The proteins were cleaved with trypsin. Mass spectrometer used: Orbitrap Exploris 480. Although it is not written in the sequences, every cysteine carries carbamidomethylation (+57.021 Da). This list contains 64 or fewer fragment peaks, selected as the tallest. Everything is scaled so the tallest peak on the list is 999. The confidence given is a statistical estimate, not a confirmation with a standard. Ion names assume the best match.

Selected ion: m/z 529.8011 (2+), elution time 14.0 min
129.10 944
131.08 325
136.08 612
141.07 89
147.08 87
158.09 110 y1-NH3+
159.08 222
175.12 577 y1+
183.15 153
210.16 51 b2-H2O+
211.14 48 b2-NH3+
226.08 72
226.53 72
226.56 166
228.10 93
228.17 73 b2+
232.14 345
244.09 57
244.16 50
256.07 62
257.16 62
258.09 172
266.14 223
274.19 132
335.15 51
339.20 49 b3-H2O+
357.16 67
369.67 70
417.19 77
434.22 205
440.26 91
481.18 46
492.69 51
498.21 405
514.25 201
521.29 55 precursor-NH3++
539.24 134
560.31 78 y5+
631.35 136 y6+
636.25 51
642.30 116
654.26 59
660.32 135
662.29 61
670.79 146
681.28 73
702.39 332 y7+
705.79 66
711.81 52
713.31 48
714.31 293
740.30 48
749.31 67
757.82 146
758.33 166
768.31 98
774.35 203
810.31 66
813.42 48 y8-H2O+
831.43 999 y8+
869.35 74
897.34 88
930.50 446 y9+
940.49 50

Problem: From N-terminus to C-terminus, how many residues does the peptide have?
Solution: It contains 10 residues.

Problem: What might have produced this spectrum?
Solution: KVEAANAVTR (0.98)

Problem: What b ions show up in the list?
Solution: b2.

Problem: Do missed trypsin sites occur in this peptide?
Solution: Number missed: 1, directly after K1.